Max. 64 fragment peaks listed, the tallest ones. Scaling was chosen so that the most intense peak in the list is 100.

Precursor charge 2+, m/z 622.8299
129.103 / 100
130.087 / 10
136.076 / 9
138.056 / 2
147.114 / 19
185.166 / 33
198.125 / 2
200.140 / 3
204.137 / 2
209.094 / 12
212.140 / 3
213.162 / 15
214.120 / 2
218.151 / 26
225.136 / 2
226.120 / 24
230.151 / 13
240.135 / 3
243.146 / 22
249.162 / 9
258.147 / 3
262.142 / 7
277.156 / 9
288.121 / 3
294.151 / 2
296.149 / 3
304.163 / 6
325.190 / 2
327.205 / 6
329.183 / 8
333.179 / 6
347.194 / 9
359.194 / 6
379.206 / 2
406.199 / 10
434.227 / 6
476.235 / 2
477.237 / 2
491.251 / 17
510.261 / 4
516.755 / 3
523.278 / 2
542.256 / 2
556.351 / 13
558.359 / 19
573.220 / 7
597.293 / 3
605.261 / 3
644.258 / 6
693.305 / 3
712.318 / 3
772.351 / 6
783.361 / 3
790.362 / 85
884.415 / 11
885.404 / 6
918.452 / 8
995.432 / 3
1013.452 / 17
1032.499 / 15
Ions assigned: 129.103 y1-H2O | 130.087 y1-NH3 | 147.114 y1 | 185.166 a2 | 200.140 y2-H2O | 213.162 b2 | 214.120 internal-VN | 218.151 y2 | 243.146 internal-NK | 327.205 b3 | 329.183 y3-H2O | 347.194 y3 | 491.251 y5 | 516.755 y10^2 | 573.220 internal-PSDSGE | 693.305 y7 | 772.351 y8-H2O | 790.362 y8 | 918.452 y9 | 1032.499 y10
Best match: LVNKPSDSGEAK (almost certain)
Elemental formula: C52H89N15O20; Monoisotopic mass: 1243.6408 Da; Bond coverage: 8 of 11; Observed mass: 1243.645 Da

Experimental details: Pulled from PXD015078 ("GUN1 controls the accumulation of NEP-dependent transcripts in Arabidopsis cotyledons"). Organism of origin: Arabidopsis thaliana. Recorded for this sample: strain: Col-0; genotype: wild type; material: seedlings (cotyledons); treatment: lincomycin; time: 6 days after sowing; extract: soluble protein fraction. Digestion of the proteins employed trypsin. The mass spectrometer was Q Exactive.